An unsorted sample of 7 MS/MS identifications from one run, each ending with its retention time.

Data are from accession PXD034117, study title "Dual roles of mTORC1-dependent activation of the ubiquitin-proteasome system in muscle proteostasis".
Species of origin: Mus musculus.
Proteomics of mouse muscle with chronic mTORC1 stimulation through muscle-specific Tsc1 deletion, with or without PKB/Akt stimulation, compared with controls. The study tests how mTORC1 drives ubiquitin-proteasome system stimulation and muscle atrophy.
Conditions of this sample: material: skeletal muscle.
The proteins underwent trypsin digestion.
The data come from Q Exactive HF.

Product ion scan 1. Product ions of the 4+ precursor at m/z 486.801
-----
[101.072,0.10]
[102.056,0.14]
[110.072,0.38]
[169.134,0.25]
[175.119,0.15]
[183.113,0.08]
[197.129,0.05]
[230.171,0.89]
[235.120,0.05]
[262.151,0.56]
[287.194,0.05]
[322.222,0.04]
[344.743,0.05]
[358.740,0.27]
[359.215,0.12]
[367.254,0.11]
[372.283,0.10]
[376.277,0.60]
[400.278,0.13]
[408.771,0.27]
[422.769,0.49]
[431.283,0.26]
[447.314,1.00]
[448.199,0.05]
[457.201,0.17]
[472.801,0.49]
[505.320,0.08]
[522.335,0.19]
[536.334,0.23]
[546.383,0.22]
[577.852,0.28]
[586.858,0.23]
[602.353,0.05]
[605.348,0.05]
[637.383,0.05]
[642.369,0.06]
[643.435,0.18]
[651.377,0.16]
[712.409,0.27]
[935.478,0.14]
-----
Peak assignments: 376.28 = y1 +K(+229.16), 447.31 = y2 +A, 546.38 = y3 +V, 643.44 = y4 +P, 322.22 = y4++, 359.22 = b1 +(+229.16)-E, 358.74 = b2++ +K(+229.16), 422.77 = b3++ +Q, 536.33 = b5++ +QV, 586.86 = b6++ +T, 651.38 = b7++ +E, 577.85 = b6-H2O++, 642.37 = b7-H2O++, 169.13 = internal PV-CO, 197.13 = internal PV, 101.07 = immonium Q, 102.06 = immonium E, 230.17 = tag ion
Interpretation: (+229.16)-EK(+229.16)QQVTEPVAK(+229.16)
P(correct): 0.99
Retention time: 34.6 min

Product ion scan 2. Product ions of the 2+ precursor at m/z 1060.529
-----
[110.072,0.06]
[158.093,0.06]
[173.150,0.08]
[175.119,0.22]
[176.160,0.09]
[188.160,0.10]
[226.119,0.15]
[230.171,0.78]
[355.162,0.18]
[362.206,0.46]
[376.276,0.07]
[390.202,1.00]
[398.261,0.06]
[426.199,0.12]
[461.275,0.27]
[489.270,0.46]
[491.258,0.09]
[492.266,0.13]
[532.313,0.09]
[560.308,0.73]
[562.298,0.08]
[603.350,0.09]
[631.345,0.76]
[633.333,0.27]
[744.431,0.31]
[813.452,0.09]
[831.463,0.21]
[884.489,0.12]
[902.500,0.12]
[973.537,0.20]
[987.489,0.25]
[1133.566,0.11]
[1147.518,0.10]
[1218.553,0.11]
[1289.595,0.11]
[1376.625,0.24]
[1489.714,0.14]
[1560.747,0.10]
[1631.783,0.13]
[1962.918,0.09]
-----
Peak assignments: 175.12 = y1 +R, 491.26 = y5, 562.30 = y6 +A, 633.33 = y7 +A, 987.49 = y10 +PQE, 1147.52 = y11 +C(+57.02), 1218.55 = y12 +A, 1289.60 = y13 +A, 1376.63 = y14 +S, 1489.71 = y15 +L, 1560.75 = y16 +A, 1631.78 = y17 +A, 390.20 = b1 +(+229.16)-C(+57.02), 489.27 = b2 +V, 560.31 = b3 +A, 631.35 = b4 +A, 744.43 = b5 +L, 831.46 = b6 +S, 902.50 = b7 +A, 973.54 = b8 +A, 1133.57 = b9 +C(+57.02), 158.09 = y1-NH3, 813.45 = b6-H2O, 884.49 = b7-H2O, 362.21 = a1, 461.28 = a2, 532.31 = a3, 603.35 = a4, 226.12 = internal PQ, 355.16 = internal PQE, 426.20 = internal PQEA, 230.17 = tag ion
Interpretation: (+229.16)-C(+57.02)VAALSAAC(+57.02)PQEAAGTASR
P(correct): 0.99
Retention time: 42.6 min

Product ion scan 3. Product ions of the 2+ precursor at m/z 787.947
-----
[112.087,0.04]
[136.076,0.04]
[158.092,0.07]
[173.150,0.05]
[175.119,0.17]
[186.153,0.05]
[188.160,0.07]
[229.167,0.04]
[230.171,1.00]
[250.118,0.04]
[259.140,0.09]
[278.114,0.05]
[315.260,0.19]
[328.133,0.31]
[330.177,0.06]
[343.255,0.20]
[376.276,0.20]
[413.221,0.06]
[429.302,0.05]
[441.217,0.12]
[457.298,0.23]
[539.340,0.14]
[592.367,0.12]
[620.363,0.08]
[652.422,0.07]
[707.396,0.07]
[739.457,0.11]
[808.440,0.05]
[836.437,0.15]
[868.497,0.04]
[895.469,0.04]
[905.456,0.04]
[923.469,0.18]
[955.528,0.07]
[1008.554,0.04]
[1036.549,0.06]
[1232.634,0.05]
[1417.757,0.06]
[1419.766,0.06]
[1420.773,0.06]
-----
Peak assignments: 376.28 = y1 +K(+229.16), 539.34 = y2 +Y, 652.42 = y3 +L, 739.46 = y4 +S, 868.50 = y5 +E, 955.53 = y6 +S, 1232.63 = y8 +NY, 343.26 = b1 +(+229.16)-I, 457.30 = b2 +N, 620.36 = b3 +Y, 707.40 = b4 +S, 836.44 = b5 +E, 923.47 = b6 +S, 1036.55 = b7 +L, 905.46 = b6-H2O, 315.26 = a1, 429.30 = a2, 592.37 = a3, 808.44 = a5, 895.47 = a6, 1008.55 = a7, 250.12 = internal NY-CO, 278.11 = internal NY, 136.08 = immonium Y, 230.17 = tag ion
Interpretation: (+229.16)-INYSESLYK(+229.16)
P(correct): 0.99
Retention time: 50.4 min

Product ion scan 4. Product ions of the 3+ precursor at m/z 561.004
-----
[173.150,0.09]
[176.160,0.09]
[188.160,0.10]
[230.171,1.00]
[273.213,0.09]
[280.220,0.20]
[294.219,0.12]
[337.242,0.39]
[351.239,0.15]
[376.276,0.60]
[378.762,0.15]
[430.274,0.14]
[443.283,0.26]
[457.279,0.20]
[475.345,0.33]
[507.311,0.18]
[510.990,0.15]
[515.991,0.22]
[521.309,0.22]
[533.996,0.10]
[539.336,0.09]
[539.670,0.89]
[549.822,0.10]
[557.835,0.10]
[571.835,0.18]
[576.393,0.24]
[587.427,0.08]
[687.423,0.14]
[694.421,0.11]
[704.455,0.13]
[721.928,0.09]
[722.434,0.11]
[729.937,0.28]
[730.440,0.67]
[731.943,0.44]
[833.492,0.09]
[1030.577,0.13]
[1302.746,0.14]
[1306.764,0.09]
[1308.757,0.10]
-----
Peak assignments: 376.28 = y1 +K(+229.16), 475.35 = y2 +V, 576.39 = y3 +T, 704.46 = y4 +Q, 833.49 = y5 +E, 587.43 = b1 +(+229.16)-K(+229.16), 294.22 = b1++, 351.24 = b2++ +N, 687.42 = y4-NH3, 1030.58 = y7-CH4SO, 539.67 = parent-CH4SO+++, 230.17 = tag ion
Interpretation: (+229.16)-K(+229.16)NM(+15.99)EQTVK(+229.16)
P(correct): 0.99
Retention time: 21.8 min

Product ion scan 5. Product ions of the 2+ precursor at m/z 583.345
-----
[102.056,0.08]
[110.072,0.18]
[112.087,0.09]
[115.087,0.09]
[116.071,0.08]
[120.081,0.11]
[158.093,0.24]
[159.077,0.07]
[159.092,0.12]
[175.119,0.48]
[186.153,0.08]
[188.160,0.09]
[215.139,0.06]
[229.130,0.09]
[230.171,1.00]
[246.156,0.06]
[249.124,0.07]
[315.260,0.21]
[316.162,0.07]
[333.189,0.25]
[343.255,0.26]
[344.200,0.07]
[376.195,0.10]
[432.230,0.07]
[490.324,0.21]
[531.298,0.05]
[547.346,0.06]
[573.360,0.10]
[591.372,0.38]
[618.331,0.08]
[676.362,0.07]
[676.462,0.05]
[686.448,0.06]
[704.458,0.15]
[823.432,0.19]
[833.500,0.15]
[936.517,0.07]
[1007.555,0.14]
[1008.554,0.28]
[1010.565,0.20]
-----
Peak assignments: 175.12 = y1 +R, 246.16 = y2 +A, 333.19 = y3 +S, 676.36 = y6 +TIE, 823.43 = y7 +F, 343.26 = b1 +(+229.16)-I, 490.32 = b2 +F, 591.37 = b3 +T, 704.46 = b4 +I, 833.50 = b5 +E, 158.09 = y1-NH3, 229.13 = y2-NH3, 316.16 = y3-NH3, 573.36 = b3-H2O, 686.45 = b4-H2O, 315.26 = a1, 676.46 = a4, 159.08 = internal SA, 215.14 = internal TI, 249.12 = internal FT, 102.06 = immonium E, 112.09 = immonium R-NH3, 120.08 = immonium F, 230.17 = tag ion
Interpretation: (+229.16)-IFTIESAR
P(correct): 0.99
Retention time: 51.7 min

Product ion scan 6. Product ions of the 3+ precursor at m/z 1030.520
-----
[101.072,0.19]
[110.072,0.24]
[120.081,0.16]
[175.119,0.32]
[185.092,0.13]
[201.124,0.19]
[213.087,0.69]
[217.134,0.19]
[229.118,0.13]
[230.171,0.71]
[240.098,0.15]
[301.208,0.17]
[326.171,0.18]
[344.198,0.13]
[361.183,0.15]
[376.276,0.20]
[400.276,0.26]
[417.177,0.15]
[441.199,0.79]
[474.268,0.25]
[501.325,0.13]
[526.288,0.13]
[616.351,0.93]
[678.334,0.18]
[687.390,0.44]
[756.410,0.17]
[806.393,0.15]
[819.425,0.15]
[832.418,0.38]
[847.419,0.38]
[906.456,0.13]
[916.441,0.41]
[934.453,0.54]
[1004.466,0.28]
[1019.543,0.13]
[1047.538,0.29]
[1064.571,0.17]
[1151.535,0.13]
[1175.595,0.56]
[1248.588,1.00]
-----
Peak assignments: 175.12 = y1 +R, 361.18 = y3 +GE, 474.27 = y4 +I, 832.42 = y7 +QTE, 1004.47 = y9 +GD, 1151.54 = y10 +F, 1248.59 = y11 +P, 301.21 = b1 +(+229.16)-A, 400.28 = b2 +V, 501.33 = b3 +T, 616.35 = b4 +D, 687.39 = b5 +A, 847.42 = b6 +C(+57.02), 934.45 = b7 +S, 1047.54 = b8 +L, 1175.60 = b9 +Q, 916.44 = b7-H2O, 819.43 = a6, 906.46 = a7, 1019.54 = a8, 185.09 = internal PD-CO, 201.12 = internal VT, 213.09 = internal PD, 229.12 = internal DI, 326.17 = internal PDI, 417.18 = internal PFGD, 441.20 = internal PDID, 101.07 = immonium Q, 120.08 = immonium F, 230.17 = tag ion
Interpretation: (+229.16)-AVTDAC(+57.02)SLQPDIDLLPFGDQTEIGER
P(correct): 0.99
Retention time: 87.7 min

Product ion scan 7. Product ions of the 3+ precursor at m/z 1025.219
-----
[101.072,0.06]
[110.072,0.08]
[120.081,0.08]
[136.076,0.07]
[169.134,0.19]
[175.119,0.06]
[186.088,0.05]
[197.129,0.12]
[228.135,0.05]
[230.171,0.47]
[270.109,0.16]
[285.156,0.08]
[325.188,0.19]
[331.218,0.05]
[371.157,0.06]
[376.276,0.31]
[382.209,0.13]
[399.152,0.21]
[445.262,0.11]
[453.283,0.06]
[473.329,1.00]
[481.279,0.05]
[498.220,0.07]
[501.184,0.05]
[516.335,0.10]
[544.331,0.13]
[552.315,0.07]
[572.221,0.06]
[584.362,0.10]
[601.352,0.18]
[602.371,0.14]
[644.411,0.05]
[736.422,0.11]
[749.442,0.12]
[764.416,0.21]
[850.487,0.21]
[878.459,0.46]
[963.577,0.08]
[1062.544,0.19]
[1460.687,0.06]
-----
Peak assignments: 376.28 = y1 +K(+229.16), 473.33 = y2 +P, 602.37 = y3 +E, 749.44 = y4 +F, 850.49 = y5 +T, 963.58 = y6 +I, 331.22 = b1 +(+229.16)-T, 445.26 = b2 +N, 544.33 = b3 +V, 601.35 = b4 +G, 764.42 = b5 +Y, 878.46 = b6 +N, 1062.54 = b8 +PS, 1460.69 = b12, 584.36 = y3-H2O, 516.34 = a3, 736.42 = a5, 169.13 = internal VP-CO, 186.09 = internal QG, 197.13 = internal VP, 228.14 = internal VQ, 270.11 = internal PGD, 285.16 = internal VQG, 325.19 = internal PVQ, 382.21 = internal PVQG, 399.15 = internal PGDE, 481.28 = internal PVQGV, 498.22 = internal PGDEV, 552.32 = internal PVQGVA, 101.07 = immonium Q, 120.08 = immonium F, 136.08 = immonium Y, 230.17 = tag ion
Interpretation: (+229.16)-TNVGYNPSPGDEVPVQGVAITFEPK(+229.16)
P(correct): 0.99
Retention time: 77.1 min